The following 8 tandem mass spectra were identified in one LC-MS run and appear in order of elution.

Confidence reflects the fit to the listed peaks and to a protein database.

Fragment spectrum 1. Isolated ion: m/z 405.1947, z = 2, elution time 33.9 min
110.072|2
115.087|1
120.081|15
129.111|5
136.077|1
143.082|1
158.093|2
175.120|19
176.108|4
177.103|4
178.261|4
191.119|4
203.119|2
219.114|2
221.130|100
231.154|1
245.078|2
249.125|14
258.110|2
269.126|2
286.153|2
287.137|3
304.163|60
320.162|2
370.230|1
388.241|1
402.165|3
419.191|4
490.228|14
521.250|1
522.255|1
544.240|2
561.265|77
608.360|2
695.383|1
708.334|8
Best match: TFAADER - very strong, 99%
Precursor mass error: +4.1 ppm | From protein: Probable transcriptional regulator (Activator) protein, CRP family (RHE_PF00499, Q2JYE8)
Ions assigned:
175.120  y1
304.163  y2
419.191  y3
490.228  y4
561.265  y5
708.334  y6
249.125  b2
320.162  b3
158.093  y1-NH3
286.153  y2-H2O
287.137  y2-NH3
402.165  y3-NH3
544.240  y5-NH3
221.130  a2
115.087  int AA-CO
143.082  int AA
191.119  int FA-CO
219.114  int FA
245.078  int DE
258.110  int AAD
120.081  immonium F

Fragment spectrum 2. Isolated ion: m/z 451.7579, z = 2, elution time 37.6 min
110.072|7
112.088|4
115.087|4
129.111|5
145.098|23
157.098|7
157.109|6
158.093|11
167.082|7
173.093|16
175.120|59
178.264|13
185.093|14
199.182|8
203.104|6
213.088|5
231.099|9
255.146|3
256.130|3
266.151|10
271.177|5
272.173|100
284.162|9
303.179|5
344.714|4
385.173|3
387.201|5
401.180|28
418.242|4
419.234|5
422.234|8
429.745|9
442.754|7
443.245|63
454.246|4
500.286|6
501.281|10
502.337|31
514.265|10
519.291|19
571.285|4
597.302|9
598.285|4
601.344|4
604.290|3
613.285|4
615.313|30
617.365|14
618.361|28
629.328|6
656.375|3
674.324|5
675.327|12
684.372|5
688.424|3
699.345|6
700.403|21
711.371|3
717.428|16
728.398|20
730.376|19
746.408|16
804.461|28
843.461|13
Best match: REDLTIR - very strong, 99%
Precursor mass error: +3.5 ppm | From protein: Monooxygenase protein (RHE_CH01460, Q2KA73)
Ions assigned:
175.120  y1
502.337  y4
617.365  y5
746.408  y6
401.180  b3
514.265  b4
615.313  b5
728.398  b6
157.109  y1-H2O
158.093  y1-NH3
271.177  y2-NH3
597.302  b5-H2O
598.285  b5-NH3
711.371  b6-NH3
700.403  a6
442.754  p-H2O++
443.245  p-NH3++
112.088  immonium R-NH3
Likely interfering peptide: TATEIDPR [z=2] - b2 173.093, y2 272.173, y3 387.201, y4 500.286, y5 629.328, y6 730.376

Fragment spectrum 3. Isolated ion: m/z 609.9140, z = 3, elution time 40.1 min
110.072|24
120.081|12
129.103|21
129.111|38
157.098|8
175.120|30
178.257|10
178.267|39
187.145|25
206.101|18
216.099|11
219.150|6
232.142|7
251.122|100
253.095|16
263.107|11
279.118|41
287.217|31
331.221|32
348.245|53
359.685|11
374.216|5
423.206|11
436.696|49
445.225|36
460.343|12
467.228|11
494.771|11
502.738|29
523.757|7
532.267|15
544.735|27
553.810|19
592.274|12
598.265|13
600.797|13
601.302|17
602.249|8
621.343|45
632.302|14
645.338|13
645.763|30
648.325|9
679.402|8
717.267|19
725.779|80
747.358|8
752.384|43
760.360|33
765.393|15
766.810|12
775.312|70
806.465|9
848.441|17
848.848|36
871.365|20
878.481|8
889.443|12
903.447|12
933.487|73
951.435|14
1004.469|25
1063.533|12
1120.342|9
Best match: MFVC[+57.0215]SDTDHC[+57.0215]EDRR - very strong, 99%
Precursor mass error: +3.7 ppm | From protein: Alpha-D-ribose 1-methylphosphonate 5-phosphate C-P lyase (phnJ, Q2KDU7)
Ions assigned:
175.120  y1
331.221  y2
436.696  y6++
544.735  y8++
602.249  y9++
645.763  y10++
725.779  y11++
775.312  y12++
848.848  y13++
279.118  b2
717.267  y11-NH3++
251.122  a2
110.072  immonium H
120.081  immonium F

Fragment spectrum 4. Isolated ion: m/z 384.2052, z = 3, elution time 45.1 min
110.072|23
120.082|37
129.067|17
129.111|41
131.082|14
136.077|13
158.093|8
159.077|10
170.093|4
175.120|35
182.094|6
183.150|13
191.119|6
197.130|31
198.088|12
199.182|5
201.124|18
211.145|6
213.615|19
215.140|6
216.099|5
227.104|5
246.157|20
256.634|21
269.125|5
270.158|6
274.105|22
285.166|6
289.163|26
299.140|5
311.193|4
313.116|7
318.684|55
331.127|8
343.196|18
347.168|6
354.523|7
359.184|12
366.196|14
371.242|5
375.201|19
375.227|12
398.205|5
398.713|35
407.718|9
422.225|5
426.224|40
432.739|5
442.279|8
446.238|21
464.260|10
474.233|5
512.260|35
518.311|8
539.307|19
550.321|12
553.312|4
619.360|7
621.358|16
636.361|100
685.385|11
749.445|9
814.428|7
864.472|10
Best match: AGSADLPLHGGR - very strong, 99%
Precursor mass error: +4.1 ppm | From protein: Hypothetical conserved protein (RHE_PF00246, Q2JZ50)
Ions assigned:
175.120  y1
289.163  y3
426.224  y4
213.615  y4++
539.307  y5
270.158  y5++
636.361  y6
318.684  y6++
749.445  y7
375.227  y7++
864.472  y8
432.739  y8++
129.067  b2
216.099  b3
158.093  y1-NH3
198.088  b3-H2O
269.125  b4-H2O
131.082  int SA-CO
159.077  int SA
183.150  int LP-CO
211.145  int LP
274.105  int SAD
331.127  int GSAD
110.072  immonium H

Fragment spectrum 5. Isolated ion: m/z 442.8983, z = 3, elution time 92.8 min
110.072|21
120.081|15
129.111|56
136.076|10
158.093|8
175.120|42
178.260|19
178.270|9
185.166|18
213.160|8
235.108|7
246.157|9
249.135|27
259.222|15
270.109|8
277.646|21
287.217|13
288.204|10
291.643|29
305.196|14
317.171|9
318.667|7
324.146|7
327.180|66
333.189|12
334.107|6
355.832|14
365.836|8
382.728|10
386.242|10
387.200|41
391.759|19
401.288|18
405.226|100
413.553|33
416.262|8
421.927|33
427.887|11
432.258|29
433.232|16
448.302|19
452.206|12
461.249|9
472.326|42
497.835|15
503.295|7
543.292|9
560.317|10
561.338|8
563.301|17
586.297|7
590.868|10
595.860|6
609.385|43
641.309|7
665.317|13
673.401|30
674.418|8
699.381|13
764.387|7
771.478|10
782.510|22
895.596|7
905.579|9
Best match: HWQVNVMSAVR - strong, 90%
Precursor mass error: +5.1 ppm | From protein: Probable 3-oxoacyl-[acyl-carrier protein] reductase protein (RHE_CH01048, Q2KBC9)
Ions assigned:
175.120  y1
432.258  y4
563.301  y5
324.146  b2
452.206  b3
665.317  b5
764.387  b6
158.093  y1-NH3
110.072  immonium H

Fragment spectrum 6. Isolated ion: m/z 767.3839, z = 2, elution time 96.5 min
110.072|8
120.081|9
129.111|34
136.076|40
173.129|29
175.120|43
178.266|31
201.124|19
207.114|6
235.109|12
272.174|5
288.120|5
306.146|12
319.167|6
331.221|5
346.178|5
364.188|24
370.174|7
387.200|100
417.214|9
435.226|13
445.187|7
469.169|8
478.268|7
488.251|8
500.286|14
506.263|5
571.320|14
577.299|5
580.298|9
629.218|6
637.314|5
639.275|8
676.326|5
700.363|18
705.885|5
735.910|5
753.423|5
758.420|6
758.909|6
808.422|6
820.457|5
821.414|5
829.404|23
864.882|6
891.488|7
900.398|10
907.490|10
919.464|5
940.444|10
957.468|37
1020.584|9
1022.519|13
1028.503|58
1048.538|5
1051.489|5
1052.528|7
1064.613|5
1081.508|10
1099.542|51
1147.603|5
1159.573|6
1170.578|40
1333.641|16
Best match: SLYAAAQEEAIPDR - very strong, 99%
Precursor mass error: +4.0 ppm | From protein: Hypothetical conserved protein (RHE_CH03274, Q2K548)
Ions assigned:
175.120  y1
387.200  y3
500.286  y4
571.320  y5
700.363  y6
829.404  y7
957.468  y8
1028.503  y9
1099.542  y10
1170.578  y11
1333.641  y12
201.124  b2
364.188  b3
435.226  b4
506.263  b5
577.299  b6
370.174  y3-NH3
940.444  y8-NH3
346.178  b3-H2O
417.214  b4-H2O
488.251  b5-H2O
173.129  a2
478.268  a5
207.114  int YA-CO
235.109  int YA
306.146  int YAA
136.076  immonium Y

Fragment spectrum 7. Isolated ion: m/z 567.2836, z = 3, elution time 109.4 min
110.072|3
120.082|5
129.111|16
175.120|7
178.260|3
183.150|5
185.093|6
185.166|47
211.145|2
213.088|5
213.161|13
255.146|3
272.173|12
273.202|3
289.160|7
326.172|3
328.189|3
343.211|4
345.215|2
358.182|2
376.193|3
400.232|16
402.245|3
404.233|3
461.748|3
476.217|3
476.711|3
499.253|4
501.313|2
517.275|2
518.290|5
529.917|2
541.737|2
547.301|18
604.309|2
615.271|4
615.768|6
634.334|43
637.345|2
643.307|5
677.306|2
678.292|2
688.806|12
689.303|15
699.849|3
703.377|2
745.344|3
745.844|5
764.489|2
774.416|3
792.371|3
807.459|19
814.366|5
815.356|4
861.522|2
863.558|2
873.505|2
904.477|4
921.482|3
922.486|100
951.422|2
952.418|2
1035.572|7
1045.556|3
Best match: FGPLLENHPM[+15.9949]FPER - strong, 85%; or FGPLLENHPM[+15.9949]FEPR - very weak, 5%
The peaks leave doubt about the order of one residue pair.
Precursor mass error: +6.0 ppm | From protein: Diaminopimelate epimerase (dapF, Q2K386)
Ions assigned, taking the likeliest candidate:
175.120  y1
792.371  y6
643.307  y10++
699.849  y11++
499.253  y12+++
677.306  y5-H2O
678.292  y5-NH3
110.072  immonium H
120.082  immonium F
Likely interfering peptide: DPIFFMHHC[+57.0215]NIDR [z=3] - b2 213.088, b3 326.172, y4 517.275, y6 814.366, y7 951.422

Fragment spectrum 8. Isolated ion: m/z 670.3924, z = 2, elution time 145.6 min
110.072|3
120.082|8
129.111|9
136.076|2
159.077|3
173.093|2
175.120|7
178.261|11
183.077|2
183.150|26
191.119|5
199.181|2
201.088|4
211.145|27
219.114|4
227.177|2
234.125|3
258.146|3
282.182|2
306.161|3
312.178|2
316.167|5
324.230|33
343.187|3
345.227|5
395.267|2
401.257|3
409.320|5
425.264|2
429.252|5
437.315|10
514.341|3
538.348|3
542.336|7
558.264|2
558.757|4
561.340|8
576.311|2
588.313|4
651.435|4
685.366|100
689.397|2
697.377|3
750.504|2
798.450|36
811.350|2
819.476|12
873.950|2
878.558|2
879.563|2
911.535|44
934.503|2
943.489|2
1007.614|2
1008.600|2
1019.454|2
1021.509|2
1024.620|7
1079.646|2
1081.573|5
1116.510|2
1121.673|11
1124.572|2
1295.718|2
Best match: FAPIILPGADAVR - very strong, 99%
Precursor mass error: +3.2 ppm | From protein: Probable sugar ABC transporter, permease protein (RHE_CH00190, Q2KDS2)
Ions assigned:
175.120  y1
345.227  y3
588.313  y6
685.366  y7
343.187  y7++
798.450  y8
911.535  y9
1024.620  y10
1121.673  y11
561.340  y11++
219.114  b2
316.167  b3
429.252  b4
542.336  b5
191.119  a2
401.257  a4
514.341  a5
183.150  int PI-CO
199.181  int II-CO
211.145  int PI
227.177  int II
282.182  int API
324.230  int PII
395.267  int APII
437.315  int PIIL
120.082  immonium F

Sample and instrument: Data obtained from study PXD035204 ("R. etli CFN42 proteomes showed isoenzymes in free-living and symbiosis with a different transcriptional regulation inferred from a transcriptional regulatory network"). The biological source of the sample is Rhizobium etli CFN 42. The sample: strain: CFN42; material: bacteroids from root nodules; setting: symbiosis with Phaseolus vulgaris; time: 18 days post-inoculation. Proteins were digested with trypsin. For these measurements the instrument was LTQ and fragmentation was done by HCD.